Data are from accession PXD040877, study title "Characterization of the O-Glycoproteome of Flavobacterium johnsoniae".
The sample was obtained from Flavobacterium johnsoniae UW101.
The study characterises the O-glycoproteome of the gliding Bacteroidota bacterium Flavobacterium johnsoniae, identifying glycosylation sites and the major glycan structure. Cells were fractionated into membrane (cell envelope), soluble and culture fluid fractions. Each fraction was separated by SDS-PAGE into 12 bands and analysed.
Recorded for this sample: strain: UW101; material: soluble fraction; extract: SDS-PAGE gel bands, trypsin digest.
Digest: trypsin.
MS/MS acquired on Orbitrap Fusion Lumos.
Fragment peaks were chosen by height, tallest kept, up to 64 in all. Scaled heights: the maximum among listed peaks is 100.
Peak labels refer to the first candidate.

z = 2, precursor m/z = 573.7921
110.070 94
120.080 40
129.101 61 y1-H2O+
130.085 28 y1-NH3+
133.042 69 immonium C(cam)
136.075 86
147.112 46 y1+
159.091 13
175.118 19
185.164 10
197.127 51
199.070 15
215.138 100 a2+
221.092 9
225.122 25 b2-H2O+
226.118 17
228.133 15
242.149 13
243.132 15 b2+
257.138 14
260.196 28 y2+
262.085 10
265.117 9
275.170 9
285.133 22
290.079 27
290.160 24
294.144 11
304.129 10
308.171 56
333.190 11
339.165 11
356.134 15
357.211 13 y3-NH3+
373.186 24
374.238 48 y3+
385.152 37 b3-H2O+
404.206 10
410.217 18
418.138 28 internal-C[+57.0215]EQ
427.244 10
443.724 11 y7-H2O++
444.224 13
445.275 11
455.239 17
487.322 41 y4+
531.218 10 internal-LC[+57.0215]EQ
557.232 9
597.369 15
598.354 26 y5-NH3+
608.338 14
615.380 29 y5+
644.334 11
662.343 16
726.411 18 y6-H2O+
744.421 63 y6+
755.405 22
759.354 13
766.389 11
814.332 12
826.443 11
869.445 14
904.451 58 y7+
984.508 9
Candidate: ELC[+57.0215]EQLNLK
Estimated confidence: 0.99
Modified residues: carbamidomethylation on C3; Elemental formula: C48H83N13O17S; Calculated monoisotopic mass: 1145.5751 Da; Error: -4.7 ppm; Intensity explained: 46%; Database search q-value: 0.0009; Species: Flavobacterium johnsoniae; Stretches of unproven order: E1-L2
Likely interfering peptide: YGTAFYGIQK, charge 2, m/z 574.29; its peaks: 221.09 b2+, 275.17 y2+, 445.28 y4+, 608.34 y5+, 755.41 y6+, 826.44 y7+, 984.51 y9+